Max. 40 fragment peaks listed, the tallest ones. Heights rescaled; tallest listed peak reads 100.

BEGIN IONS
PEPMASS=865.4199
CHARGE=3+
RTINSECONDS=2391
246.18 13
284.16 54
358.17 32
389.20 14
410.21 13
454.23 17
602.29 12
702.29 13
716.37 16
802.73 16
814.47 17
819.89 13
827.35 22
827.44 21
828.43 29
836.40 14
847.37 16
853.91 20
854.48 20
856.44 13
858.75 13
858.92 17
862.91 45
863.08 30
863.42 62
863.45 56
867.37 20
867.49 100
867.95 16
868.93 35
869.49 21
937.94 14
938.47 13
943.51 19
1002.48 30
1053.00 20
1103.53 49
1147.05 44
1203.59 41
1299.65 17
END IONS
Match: STLSTTEEGEFITTENSSSPHIVK, 90%
Mods: none
Elemental formula: C110H176N28O44
Precursor error: -0.6 ppm
Share of listed intensity explained: 32%
Backbone bonds with an ion: 8 of 23
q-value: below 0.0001
Protein match: Factor of DNA methylation 4 (FDM4, Q9LMH6)
Protein positions: 111-134
Species: Arabidopsis thaliana
Measured neutral mass: 2593.238 Da
Fragment matches: y2 246.18, b3-H2O 284.16, b4 389.20, y22+++ 802.73, y15-NH3++ 836.40, y8 854.48, y18++ 1002.48, y19++ 1053.00, y20++ 1103.53, y21++ 1147.05, y22++ 1203.59, y12 1299.65

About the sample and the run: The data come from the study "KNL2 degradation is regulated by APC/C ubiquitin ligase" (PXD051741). Sampled organism(s): Arabidopsis thaliana. The sample: extract: IgG bead affinity purification, in-gel tryptic digest. Digestion was done with trypsin. Acquisition instrument: maXis.